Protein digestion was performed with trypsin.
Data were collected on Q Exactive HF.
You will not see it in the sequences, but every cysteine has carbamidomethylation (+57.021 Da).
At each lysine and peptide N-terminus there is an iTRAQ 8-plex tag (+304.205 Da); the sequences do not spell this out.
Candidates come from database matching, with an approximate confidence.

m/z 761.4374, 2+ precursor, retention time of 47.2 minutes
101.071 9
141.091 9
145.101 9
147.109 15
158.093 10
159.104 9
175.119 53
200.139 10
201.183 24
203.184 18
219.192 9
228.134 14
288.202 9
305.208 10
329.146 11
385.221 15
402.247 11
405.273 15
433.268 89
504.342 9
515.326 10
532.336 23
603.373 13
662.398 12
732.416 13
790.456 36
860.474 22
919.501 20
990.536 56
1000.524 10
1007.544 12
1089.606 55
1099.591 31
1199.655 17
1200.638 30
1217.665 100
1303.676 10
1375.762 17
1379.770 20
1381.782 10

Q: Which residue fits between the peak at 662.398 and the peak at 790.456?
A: The observed gap, 128.058, agrees with the residue mass of glutamine (Q), 128.059.

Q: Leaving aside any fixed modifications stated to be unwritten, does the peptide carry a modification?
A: No modifications to list.

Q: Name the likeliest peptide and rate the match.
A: QVAEQFLNIR
Match confidence: confident
Not ruled out: none

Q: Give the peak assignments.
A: y1 = 175.119, y2 = 288.202, y3 = 402.247, y4 = 515.326, y5 = 662.398, y6 = 790.456, y7 = 919.501, y8 = 990.536, y9 = 1089.606, b1 = 433.268, b2 = 532.336, b3 = 603.373, b4 = 732.416, b5 = 860.474, b6 = 1007.544, y1-NH3 = 158.093, y3-NH3 = 385.221, b8-NH3 = 1217.665, a1 = 405.273, a2 = 504.342, internal LN-CO = 200.139, internal LN = 228.134, internal AEQ = 329.146, imm Q = 101.071

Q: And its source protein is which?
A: Ubiquinol-cytochrome c reductase core protein 2 (A0A8C2S295), residues 232 to 241 (shared; other genes: 5).

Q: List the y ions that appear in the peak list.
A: y1, y2, y3, y4, y5, y6, y7, y8 and y9.